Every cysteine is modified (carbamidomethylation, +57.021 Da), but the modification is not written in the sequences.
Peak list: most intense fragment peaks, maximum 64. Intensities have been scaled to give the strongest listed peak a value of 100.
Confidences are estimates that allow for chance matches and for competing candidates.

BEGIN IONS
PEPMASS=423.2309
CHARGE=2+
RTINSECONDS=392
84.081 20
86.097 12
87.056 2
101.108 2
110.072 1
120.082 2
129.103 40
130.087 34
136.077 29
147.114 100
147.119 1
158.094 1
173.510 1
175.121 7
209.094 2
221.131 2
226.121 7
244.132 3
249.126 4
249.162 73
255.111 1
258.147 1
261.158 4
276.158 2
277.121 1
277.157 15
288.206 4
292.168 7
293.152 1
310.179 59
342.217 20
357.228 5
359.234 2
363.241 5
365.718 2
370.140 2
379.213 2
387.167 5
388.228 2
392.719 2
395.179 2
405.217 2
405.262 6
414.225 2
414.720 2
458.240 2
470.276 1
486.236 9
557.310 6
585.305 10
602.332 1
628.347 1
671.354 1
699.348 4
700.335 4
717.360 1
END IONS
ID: DRDVVNK [firm]
Modifications: none
Formula: C34H60N12O13
Calculated monoisotopic mass: 844.4403 Da
Explained intensity: 51%
Order not shown by the fragments: R2-D3
Fragment ions: y1 = 147.114, y2 = 261.158, y6²⁺ = 365.718, b3 = 387.167, b4 = 486.236, b5 = 585.305, b5²⁺ = 293.152, b6 = 699.348, y1-H2O = 129.103, y1-NH3 = 130.087, y2-NH3 = 244.132, y3-H2O = 342.217, b2-NH3 = 255.111, b3-NH3 = 370.140, a4 = 458.240, a5 = 557.310, a6 = 671.354, p-H2O²⁺ = 414.225, p-NH3²⁺ = 414.720, internal RDVV = 470.276, imm K-NH3 = 84.081, imm N = 87.056, imm K = 101.108

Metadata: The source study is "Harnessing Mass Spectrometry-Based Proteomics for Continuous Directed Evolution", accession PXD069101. Sample species: Saccharomyces cerevisiae. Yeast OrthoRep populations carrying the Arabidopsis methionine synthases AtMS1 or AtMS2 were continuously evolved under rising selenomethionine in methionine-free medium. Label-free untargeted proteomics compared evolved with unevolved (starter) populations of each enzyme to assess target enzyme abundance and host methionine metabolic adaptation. Conditions of this sample: method: nano C18 LC, Orbitrap Fusion DDA, label-free. Peptides were produced with trypsin as the protease. The data were collected using HCD fragmentation.